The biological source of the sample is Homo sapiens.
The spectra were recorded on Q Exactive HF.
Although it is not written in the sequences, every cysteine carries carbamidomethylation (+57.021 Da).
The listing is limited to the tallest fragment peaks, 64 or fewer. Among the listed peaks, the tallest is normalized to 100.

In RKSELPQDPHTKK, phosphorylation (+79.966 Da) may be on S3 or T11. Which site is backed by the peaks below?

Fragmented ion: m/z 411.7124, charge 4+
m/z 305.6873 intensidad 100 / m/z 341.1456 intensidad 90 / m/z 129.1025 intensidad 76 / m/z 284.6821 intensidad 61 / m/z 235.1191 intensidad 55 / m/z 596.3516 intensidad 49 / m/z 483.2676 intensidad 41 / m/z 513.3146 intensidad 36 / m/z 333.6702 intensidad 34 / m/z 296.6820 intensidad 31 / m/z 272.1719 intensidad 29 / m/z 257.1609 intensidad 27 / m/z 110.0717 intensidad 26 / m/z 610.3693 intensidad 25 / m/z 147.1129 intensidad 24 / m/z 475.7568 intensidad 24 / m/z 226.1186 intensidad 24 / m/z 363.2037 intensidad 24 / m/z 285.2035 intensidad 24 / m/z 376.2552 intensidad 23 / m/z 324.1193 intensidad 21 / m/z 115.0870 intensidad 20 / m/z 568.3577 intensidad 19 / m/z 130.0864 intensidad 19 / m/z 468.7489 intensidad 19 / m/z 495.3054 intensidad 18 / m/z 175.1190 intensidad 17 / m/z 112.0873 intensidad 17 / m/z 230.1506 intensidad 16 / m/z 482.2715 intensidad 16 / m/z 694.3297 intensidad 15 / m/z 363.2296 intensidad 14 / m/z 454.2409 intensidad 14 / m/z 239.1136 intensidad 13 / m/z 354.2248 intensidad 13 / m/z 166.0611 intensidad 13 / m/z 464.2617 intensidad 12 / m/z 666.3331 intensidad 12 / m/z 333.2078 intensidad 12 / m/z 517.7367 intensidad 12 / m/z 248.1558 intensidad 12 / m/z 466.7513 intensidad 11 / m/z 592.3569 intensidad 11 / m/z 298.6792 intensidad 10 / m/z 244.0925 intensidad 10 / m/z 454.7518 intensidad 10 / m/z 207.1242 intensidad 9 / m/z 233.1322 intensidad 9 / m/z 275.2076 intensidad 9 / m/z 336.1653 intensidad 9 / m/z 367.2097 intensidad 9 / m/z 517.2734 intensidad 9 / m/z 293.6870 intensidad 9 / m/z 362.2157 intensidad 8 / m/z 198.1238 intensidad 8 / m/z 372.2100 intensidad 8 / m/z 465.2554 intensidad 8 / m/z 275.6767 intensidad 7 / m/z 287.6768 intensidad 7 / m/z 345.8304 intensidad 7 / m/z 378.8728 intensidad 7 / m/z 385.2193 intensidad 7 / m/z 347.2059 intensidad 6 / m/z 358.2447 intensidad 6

Answer: S3 (RKS[Phospho]ELPQDPHTKK). Supporting ion data: y4^2 at 257.1609, y5^2 at 305.6873 and y4 at 513.3146. Fit: S3, not T11.

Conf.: 99%
Labelled peaks: 110.0717 is Imm-H, 112.0873 is Imm-R-NH3, 129.1025 is y1-H2O, 130.0864 is y1-NH3, 147.1129 is y1, 198.1238 is int. PQ-CO, 207.1242 is int. PH-CO, 226.1186 is int. PQ, 230.1506 is int. TK, 235.1191 is int. PH, 239.1136 is int. HT, 244.0925 is int. QD, 248.1558 is y4-H2O^2, 257.1609 is y4^2, 275.2076 is y2, 285.2035 is b2, 296.6820 is y5-H2O^2, 298.6792 is b5-H3PO4^2, 305.6873 is y5^2, 336.1653 is int. PHT, 341.1456 is int. PQD, 347.2059 is b6-H3PO4^2, 354.2248 is b3-H3PO4, 358.2447 is y3-H2O, 363.2037 is y6^2, 367.2097 is int. HTK, 376.2552 is y3, 464.2617 is int. PHTK, 466.7513 is y8-H2O^2, 468.7489 is b8-H3PO4^2, 475.7568 is y8^2, 483.2676 is b4-H3PO4, 495.3054 is y4-H2O, 513.3146 is y4, 517.2734 is b9-H3PO4^2, 517.7367 is b8^2, 592.3569 is y5-H2O, 596.3516 is b5-H3PO4, 610.3693 is y5, 666.3331 is a5, 694.3297 is b5